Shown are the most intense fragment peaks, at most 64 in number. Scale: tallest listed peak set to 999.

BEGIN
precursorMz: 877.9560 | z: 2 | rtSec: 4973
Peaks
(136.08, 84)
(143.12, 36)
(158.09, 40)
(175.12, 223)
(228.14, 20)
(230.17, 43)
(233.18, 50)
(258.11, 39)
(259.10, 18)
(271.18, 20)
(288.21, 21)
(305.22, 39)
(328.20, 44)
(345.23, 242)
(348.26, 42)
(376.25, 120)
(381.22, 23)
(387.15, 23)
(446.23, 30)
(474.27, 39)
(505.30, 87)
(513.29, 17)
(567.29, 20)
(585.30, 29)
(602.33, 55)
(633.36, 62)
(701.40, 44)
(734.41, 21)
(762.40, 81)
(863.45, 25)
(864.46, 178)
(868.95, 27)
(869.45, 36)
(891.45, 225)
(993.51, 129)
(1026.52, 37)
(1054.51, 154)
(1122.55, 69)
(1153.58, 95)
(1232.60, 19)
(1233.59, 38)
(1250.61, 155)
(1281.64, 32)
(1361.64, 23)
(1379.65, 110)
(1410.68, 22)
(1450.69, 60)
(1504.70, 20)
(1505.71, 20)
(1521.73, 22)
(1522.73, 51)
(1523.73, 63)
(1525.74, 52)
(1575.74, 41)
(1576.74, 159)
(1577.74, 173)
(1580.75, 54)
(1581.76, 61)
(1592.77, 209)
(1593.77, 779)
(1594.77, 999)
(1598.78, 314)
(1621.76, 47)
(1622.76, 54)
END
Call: [TMTpro]-AEQEEYVQEGIR
Estimated confidence: 0.99
Calculated mass: 1753.8807 Da; Order not shown by the fragments: none
Fragment annotation:
  175.12 y1
  288.21 y2
  345.23 y3
  474.27 y4
  602.33 y5
  701.40 y6
  864.46 y7
  993.51 y8
  1122.55 y9
  1250.61 y10
  1379.65 y11
  376.25 b1
  505.30 b2
  633.36 b3
  762.40 b4
  891.45 b5
  1054.51 b6
  1153.58 b7
  1281.64 b8
  1410.68 b9
  158.09 y1-NH3
  271.18 y2-NH3
  328.20 y3-NH3
  585.30 y5-NH3
  1232.60 y10-H2O
  1233.59 y10-NH3
  1361.64 y11-H2O
  348.26 a1
  734.41 a4
  863.45 a5
  1026.52 a6
  868.95 parent-H2O²⁺
  228.14 VQ internal
  258.11 EQ internal
  259.10 EE internal
  387.15 EQE internal
  136.08 imm Y
  305.22 tag ion
  869.45 parent-H2O²⁺ isotope

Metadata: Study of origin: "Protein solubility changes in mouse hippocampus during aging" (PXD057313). The sample was obtained from Mus musculus. Sample details: run type: fraction series; material: hippocampus; fraction: 7. Proteolytic enzyme: trypsin. Spectra were recorded on Orbitrap Exploris 480 using HCD fragmentation.